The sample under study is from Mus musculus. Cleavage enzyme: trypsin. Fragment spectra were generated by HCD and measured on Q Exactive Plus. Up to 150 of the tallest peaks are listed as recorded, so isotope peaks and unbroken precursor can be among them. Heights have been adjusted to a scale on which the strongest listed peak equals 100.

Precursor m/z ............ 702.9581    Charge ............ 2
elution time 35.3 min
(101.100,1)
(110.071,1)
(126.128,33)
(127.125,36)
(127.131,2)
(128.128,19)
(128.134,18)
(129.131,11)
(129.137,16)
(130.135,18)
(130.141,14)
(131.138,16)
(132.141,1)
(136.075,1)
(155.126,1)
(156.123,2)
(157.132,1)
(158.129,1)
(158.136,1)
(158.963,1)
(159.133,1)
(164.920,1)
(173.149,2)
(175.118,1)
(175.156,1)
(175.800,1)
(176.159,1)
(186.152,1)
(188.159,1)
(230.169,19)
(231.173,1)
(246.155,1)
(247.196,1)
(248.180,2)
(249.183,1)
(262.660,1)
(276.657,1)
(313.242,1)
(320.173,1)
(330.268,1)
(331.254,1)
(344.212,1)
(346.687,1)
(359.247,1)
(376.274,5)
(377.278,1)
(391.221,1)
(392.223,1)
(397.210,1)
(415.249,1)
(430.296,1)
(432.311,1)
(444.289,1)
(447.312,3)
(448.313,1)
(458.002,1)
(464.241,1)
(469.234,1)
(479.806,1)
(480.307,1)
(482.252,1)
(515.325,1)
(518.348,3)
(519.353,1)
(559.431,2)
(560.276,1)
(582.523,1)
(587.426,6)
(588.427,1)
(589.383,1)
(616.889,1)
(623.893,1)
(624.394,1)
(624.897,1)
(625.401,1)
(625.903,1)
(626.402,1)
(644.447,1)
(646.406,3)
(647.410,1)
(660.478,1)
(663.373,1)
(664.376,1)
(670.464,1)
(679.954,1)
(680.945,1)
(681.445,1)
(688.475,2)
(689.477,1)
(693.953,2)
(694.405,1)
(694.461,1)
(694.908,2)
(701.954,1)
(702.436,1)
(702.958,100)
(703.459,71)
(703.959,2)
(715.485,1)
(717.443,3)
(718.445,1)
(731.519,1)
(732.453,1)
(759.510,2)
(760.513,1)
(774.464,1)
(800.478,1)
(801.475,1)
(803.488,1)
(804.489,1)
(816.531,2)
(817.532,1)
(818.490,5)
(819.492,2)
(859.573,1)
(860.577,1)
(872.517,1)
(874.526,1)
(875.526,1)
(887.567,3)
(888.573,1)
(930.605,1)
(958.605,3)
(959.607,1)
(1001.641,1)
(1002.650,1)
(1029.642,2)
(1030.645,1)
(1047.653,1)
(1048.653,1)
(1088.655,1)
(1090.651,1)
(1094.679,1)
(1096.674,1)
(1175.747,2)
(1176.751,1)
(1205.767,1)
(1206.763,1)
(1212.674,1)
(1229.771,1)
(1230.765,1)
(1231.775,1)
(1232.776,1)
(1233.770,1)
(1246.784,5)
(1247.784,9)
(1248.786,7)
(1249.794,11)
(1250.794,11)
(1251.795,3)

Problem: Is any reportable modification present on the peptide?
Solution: Yes, this peptide has a TMT 6/10/11-plex tag on the N-terminus, a TMT 6/10/11-plex tag on K1 and a TMT 6/10/11-plex tag on K8.

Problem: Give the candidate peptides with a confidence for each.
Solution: [TMT6plex]-K[TMT6plex]TAGAAAK[TMT6plex]
Probability correct: 99%

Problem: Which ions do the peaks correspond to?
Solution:
| m/z | ion |
|---|---|
| 126.128 | tag reporter |
| 127.125 | tag reporter |
| 127.131 | tag reporter |
| 128.128 | tag reporter |
| 128.134 | tag reporter |
| 129.131 | tag reporter |
| 129.137 | tag reporter |
| 130.135 | tag reporter |
| 130.141 | tag reporter |
| 131.138 | tag reporter |
| 132.141 | tag reporter iso1 |
| 230.169 | whole tag |
| 231.173 | whole tag iso1 |
| 359.247 | y1-NH3 |
| 376.274 | y1 |
| 377.278 | y1 iso1 |
| 444.289 | b5 2+ |
| 447.312 | y2 |
| 448.313 | y2 iso1 |
| 479.806 | b6 2+ |
| 480.307 | b6 2+ iso1 |
| 515.325 | b7 2+ |
| 518.348 | y3 |
| 519.353 | y3 iso1 |
| 559.431 | a1 |
| 587.426 | b1 |
| 588.427 | b1 iso1 |
| 589.383 | y4 |
| 646.406 | y5 |
| 647.410 | y5 iso1 |
| 660.478 | a2 |
| 670.464 | b2-H2O |
| 688.475 | b2 |
| 689.477 | b2 iso1 |
| 693.953 | precursor-H2O 2+ |
| 694.461 | precursor-H2O 2+ iso1 |
| 702.958 | precursor 2+ |
| 703.459 | precursor 2+ iso1 |
| 703.959 | precursor 2+ iso2 |
| 717.443 | y6 |
| 718.445 | y6 iso1 |
| 731.519 | a3 |
| 759.510 | b3 |
| 760.513 | b3 iso1 |
| 800.478 | y7-H2O |
| 801.475 | y7-H2O iso1 |
| 816.531 | b4 |
| 817.532 | b4 iso1 |
| 818.490 | y7 |
| 819.492 | y7 iso1 |
| 859.573 | a5 |
| 860.577 | a5 iso1 |
| 887.567 | b5 |
| 888.573 | b5 iso1 |
| 930.605 | a6 |
| 958.605 | b6 |
| 959.607 | b6 iso1 |
| 1001.641 | a7 |
| 1002.650 | a7 iso1 |
| 1029.642 | b7 |
| 1030.645 | b7 iso1 |

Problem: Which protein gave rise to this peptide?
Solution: Histone H1.1 (H1-1, P43275), residues 137 to 144.